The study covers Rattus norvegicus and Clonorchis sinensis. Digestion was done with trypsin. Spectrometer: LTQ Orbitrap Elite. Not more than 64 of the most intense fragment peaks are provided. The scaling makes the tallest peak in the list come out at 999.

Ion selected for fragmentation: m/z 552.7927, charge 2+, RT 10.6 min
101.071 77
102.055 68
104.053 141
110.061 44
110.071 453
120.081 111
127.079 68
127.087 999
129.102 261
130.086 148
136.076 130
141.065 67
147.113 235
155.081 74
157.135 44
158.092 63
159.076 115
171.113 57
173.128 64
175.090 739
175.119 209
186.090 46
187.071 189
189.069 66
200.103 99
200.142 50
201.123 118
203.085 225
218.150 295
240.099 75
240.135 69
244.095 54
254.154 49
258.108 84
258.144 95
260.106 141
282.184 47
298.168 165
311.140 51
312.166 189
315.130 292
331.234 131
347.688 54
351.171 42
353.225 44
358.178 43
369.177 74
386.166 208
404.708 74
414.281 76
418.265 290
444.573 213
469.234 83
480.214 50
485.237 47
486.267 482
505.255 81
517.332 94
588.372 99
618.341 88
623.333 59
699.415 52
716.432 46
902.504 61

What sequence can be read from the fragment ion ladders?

The precursor appears at m/z 552.7927 with charge 2+; its neutral mass is 1103.571 Da.

y fragments, read from the C-terminus, starting with one water and one proton (19.018):
y1 147.113: +128.095 = K
y2 218.150: +71.037 = A
y3 331.234: +113.084 = L/I
y4 418.265: +87.031 = S
y5 517.332: +99.067 = V
y6 588.372: +71.040 = A
y7 716.432: +128.060 = Q
What remains between the final y ion and the whole peptide (MH+)? 388.15 = residues left unassigned

Starting from a proton (1.007), the b series reads from the N-terminus:
b2 203.085: +202.078 = a mass that would fit A + M, or D + S, or T + T
b3 260.106: +57.021 = G

From b 260.106, y 716.432 and the neutral mass: 129.05 = E

Result: <gap 202.078>GEQAVSLAK, incomplete where a mass is shown. L stands for leucine or isoleucine, which have the same mass.

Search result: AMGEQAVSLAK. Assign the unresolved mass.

AM accounts for the 202.078 gap (calc. 202.078).
Total: 1103.564 Da calculated, 1103.571 Da from the precursor.

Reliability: 0.99
Explained peaks: a2+ = 175.090, y2+ = 218.150, internal GEQ = 315.130, y4+ = 418.265, y1-H2O+ = 129.102, y1+ = 147.113, b2+ = 203.085, internal GEQA = 386.166, y1-NH3+ = 130.086, b3+ = 260.106, imm(M) = 104.053, y3+ = 331.234, y2-NH3+ = 201.123, y6+ = 588.372, internal AVS = 258.144, y5+ = 517.332, imm(Q) = 101.071, internal AVS-H2O = 240.135, imm(E) = 102.055, y7+ = 716.432